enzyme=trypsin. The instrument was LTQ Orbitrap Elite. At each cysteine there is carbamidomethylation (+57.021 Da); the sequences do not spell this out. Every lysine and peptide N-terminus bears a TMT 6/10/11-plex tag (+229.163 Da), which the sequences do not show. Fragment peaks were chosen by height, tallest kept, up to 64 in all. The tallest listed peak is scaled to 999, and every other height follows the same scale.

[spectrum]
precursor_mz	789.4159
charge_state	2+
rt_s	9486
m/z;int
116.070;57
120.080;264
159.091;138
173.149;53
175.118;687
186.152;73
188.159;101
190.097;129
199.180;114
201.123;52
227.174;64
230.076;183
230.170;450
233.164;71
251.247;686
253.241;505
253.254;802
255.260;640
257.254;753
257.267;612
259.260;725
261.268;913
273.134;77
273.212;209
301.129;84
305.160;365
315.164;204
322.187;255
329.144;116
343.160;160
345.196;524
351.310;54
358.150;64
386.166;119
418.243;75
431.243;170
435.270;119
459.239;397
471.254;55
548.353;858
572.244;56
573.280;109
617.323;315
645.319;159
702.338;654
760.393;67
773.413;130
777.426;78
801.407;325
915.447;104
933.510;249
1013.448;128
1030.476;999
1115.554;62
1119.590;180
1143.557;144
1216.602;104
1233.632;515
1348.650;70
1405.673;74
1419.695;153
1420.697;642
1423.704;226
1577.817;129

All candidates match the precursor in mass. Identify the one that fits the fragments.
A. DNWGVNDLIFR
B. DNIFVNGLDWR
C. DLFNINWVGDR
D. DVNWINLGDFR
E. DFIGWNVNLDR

Select A (DNWGVNDLIFR).

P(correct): 0.99
Peak labels: 175.12 (y1) | 322.19 (y2) | 435.27 (y3) | 548.35 (y4) | 777.43 (y6) | 933.51 (y8) | 1119.59 (y9) | 1233.63 (y10) | 617.32 (y10++) | 345.20 (b1) | 459.24 (b2) | 645.32 (b3) | 702.34 (b4) | 801.41 (b5) | 915.45 (b6) | 1030.48 (b7) | 1143.56 (b8) | 305.16 (y2-NH3) | 418.24 (y3-NH3) | 760.39 (y6-NH3) | 1216.60 (y10-NH3) | 1013.45 (b7-NH3) | 431.24 (a2) | 773.41 (a5) | 1577.82 (precursor) | 199.18 (int(LI-CO)) | 227.17 (int(LI)) | 230.08 (int(ND)) | 273.13 (int(NW-CO)) | 301.13 (int(NW)) | 329.14 (int(VND)) | 343.16 (int(NDL)) | 358.15 (int(NWG)) | 386.17 (int(GVND)) | 120.08 (immonium F) | 159.09 (immonium W) | 230.17 (intact tag)